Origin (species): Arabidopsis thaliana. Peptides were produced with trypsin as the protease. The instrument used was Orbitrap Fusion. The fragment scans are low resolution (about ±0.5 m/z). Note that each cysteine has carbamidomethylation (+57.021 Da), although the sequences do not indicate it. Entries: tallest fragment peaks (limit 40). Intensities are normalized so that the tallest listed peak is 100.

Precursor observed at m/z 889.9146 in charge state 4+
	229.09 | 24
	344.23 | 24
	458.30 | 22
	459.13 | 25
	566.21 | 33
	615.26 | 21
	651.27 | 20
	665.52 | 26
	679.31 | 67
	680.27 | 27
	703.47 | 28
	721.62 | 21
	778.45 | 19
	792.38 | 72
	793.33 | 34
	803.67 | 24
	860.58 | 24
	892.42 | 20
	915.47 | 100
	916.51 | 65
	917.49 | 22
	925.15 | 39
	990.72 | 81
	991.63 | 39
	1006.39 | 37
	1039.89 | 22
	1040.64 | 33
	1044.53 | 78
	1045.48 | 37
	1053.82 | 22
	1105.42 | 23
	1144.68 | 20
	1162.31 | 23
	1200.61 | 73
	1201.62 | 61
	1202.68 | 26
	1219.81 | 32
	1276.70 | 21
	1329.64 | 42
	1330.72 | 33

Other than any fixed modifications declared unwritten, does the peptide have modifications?
Yes, the peptide bears oxidation on M3 and oxidation on M4.

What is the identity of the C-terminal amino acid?
Arginine [R].

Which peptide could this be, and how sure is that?
1. AAM(ox)M(ox)ELIVDLDDEVMENYLEGVEPDEATVKR (almost certain, 99%)

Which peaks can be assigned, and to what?
mz,ion
458.30,y8++
566.21,b5
651.27,a6
665.52,y12++
679.31,b6
680.27,b6 isotope
703.47,y6
792.38,b7
793.33,b7 isotope
803.67,y14++
860.58,y15++
915.47,y8
916.51,y8 isotope
925.15,y16++
990.72,y17++
1006.39,b9
1039.89,y18++
1044.53,y9
1045.48,y9 isotope
1105.42,b19-H2O++
1162.31,y20++
1200.61,y11
1201.62,y11 isotope
1219.81,y21++
1329.64,y12
1330.72,y12 isotope

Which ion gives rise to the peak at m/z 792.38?
The peak at m/z 792.38 is b7: the first 7 residues (AAMMELI), charge 1+.

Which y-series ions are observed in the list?
y6, y8, y9, y11, y12, y14, y15, y16, y17, y18, y20 and y21.

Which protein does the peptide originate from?
Elongation factor G, chloroplastic (CPEFG, Q9SI75), residues 299 to 329; the same sequence is also encoded elsewhere (other genes: 3).

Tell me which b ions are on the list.
b5, b6, b7 and b9.